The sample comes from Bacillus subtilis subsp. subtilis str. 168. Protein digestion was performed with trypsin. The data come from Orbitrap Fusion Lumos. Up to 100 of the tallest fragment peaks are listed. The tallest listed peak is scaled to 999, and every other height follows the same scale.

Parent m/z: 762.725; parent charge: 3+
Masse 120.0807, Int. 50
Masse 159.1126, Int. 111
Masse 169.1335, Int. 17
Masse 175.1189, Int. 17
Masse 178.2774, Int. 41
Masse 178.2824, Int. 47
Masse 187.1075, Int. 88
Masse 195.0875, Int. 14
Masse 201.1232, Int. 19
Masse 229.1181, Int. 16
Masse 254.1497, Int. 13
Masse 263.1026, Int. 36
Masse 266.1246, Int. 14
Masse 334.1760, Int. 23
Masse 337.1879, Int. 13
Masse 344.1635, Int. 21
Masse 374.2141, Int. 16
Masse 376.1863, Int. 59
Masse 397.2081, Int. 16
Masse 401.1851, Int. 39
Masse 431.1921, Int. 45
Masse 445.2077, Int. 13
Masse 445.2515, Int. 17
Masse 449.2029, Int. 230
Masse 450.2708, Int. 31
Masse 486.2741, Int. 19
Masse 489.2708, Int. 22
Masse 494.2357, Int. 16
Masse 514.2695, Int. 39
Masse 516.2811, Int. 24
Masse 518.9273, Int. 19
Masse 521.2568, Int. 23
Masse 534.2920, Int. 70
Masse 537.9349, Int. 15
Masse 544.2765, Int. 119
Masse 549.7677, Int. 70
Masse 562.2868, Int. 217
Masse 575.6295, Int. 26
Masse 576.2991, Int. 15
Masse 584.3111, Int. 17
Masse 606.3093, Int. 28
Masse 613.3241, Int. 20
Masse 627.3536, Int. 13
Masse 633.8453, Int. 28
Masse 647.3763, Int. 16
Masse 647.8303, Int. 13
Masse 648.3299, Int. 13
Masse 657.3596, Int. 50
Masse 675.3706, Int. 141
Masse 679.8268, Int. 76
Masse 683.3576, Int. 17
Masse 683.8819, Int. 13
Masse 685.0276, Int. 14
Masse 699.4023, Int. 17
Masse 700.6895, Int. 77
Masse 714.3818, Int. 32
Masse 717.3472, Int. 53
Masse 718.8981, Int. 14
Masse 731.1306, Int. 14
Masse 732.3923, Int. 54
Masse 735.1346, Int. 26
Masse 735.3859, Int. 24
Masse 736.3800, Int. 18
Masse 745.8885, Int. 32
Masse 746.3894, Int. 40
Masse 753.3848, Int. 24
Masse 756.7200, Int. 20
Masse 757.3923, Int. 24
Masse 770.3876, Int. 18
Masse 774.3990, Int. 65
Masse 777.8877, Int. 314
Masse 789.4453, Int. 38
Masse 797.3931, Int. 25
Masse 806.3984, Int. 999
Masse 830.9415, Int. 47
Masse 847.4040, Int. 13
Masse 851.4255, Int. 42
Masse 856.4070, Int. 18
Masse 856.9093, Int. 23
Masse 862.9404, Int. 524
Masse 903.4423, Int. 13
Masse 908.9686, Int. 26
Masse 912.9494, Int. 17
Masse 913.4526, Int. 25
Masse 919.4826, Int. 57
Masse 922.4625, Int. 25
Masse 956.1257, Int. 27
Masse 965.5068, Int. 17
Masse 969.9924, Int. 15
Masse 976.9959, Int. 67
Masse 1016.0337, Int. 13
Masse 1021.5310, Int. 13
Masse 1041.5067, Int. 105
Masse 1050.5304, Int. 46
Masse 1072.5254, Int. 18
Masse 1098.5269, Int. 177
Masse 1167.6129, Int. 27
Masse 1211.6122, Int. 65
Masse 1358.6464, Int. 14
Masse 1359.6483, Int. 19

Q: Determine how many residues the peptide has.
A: Residues: 23.

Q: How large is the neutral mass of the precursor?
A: 2285.153 Da = 3 × (m/z − 1.00728).

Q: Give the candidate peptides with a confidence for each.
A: SVFDIIGPVM[Oxidation]IGPSSSHTAGAAR
Certainty: 99%

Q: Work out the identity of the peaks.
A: 175.12 is y1, 374.21 is y4, 445.25 is y5, 683.36 is y7, 770.39 is y8, 1041.51 is y11, 521.26 is y11^2+, 1098.53 is y12, 549.77 is y12^2+, 1211.61 is y13, 606.31 is y13^2+, 1358.65 is y14, 679.83 is y14^2+, 777.89 is y16^2+, 806.40 is y17^2+, 862.94 is y18^2+, 919.48 is y19^2+, 977.00 is y20^2+, 1050.53 is y21^2+, 700.69 is y21^3+, 187.11 is b2, 334.18 is b3, 449.20 is b4, 562.29 is b5, 675.37 is b6, 732.39 is b7, 647.83 is y14-CH4SO^2+, 745.89 is y16-CH4SO^2+, 774.40 is y17-CH4SO^2+, 797.39 is y17-H2O^2+, 830.94 is y18-CH4SO^2+, 431.19 is b4-H2O, 544.28 is b5-H2O, 657.36 is b6-H2O, 714.38 is b7-H2O, 159.11 is a2, 534.29 is a5, 647.38 is a6, 756.72 is p-H2O^3+, 201.12 is internal-DI-CO, 229.12 is internal-DI, 254.15 is internal-GPV, 263.10 is internal-FD, 344.16 is internal-PVM[Oxidation], 376.19 is internal-FDI, 401.19 is internal-GPVM[Oxidation], 489.27 is internal-FDII, 514.27 is internal-PVM[Oxidation]IG, 120.08 is imm F, 648.33 is y14-CH4SO^2+ iso1, 746.39 is y16-CH4SO^2+ iso1, 1359.65 is y14 iso1